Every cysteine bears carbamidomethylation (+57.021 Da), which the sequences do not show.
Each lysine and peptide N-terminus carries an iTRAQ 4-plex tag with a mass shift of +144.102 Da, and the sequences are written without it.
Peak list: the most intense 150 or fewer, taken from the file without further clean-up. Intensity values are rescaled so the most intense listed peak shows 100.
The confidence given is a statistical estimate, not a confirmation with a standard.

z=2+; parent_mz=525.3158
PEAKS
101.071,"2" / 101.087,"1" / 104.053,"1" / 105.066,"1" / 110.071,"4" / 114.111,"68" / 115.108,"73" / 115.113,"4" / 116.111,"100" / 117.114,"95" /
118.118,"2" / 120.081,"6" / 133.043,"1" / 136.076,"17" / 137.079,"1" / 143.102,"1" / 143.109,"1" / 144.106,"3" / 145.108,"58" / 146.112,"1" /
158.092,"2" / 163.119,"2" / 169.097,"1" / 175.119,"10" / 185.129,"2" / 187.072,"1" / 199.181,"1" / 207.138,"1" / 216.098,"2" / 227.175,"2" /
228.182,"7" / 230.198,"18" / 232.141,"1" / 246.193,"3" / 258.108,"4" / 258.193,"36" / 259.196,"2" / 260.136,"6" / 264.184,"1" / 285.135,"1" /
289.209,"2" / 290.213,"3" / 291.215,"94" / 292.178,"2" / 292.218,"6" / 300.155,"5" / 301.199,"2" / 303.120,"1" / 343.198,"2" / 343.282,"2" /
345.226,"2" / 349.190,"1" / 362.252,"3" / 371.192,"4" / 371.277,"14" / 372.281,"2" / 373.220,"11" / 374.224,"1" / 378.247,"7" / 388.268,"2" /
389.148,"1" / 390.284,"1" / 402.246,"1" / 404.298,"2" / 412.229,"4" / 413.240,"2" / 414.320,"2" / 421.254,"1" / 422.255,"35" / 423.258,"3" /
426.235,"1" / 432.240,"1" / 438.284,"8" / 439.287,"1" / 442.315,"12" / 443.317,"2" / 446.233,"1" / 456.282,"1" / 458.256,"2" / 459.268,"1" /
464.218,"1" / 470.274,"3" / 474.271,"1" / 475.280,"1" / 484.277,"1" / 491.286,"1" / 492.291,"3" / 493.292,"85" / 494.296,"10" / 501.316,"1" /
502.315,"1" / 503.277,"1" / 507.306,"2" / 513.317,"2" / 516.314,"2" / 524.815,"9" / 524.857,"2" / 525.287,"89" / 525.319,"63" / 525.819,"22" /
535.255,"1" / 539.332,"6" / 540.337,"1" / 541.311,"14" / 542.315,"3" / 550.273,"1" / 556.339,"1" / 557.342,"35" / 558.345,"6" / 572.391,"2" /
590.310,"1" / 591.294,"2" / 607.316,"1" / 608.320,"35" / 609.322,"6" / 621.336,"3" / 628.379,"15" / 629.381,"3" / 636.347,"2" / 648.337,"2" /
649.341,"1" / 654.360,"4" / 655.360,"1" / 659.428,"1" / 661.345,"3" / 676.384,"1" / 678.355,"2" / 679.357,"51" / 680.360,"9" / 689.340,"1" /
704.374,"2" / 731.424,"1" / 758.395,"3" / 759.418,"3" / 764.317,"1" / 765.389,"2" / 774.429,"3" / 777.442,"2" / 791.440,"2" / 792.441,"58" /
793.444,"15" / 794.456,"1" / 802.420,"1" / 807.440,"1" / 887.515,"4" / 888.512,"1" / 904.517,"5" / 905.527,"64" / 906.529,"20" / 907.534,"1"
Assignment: LLADAMK (confident, 99%)
Modified residues: only the fixed ones; Precursor error: -2.3 ppm; Cleavages seen: 6 of 6; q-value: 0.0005; From protein: Angiotensin-converting enzyme (Ace, P09470); Position in protein: 1171-1177; Protein's organism: Mus musculus; Order not shown by the fragments: none
Fragment matches:
104.053,Imm-M
114.111,tag reporter
115.108,tag reporter
115.113,tag reporter
116.111,tag reporter
117.114,tag reporter
118.118,tag reporter isotope
145.108,intact tag
146.112,intact tag isotope
185.129,int(LA)
187.072,int(AD)
230.198,a1
258.108,int(ADA)
258.193,b1
259.196,b1 isotope
291.215,y1
292.218,y1 isotope
300.155,int(LAD)
343.282,a2
371.192,int(LADA)
371.277,b2
372.281,b2 isotope
389.148,int(ADAM)
414.320,a3
422.255,y2
423.258,y2 isotope
442.315,b3
443.317,b3 isotope
475.280,y3-H2O
493.292,y3
494.296,y3 isotope
516.314,prec-H2O 2+
525.319,prec 2+
525.819,prec 2+ isotope
539.332,b4-H2O
540.337,b4-H2O isotope
557.342,b4
558.345,b4 isotope
590.310,y4-H2O
591.294,y4-NH3
608.320,y4
609.322,y4 isotope
628.379,b5
629.381,b5 isotope
661.345,y5-H2O
679.357,y5
680.360,y5 isotope
731.424,a6
759.418,b6
774.429,y6-H2O
792.441,y6
793.444,y6 isotope

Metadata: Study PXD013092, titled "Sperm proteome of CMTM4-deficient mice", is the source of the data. Source organism: Mus musculus. Recorded for this sample: material: sperm; itraq mix: Cmtm4 knockout and wild type. Proteolysis was carried out with trypsin. The peptides were measured on Q Exactive.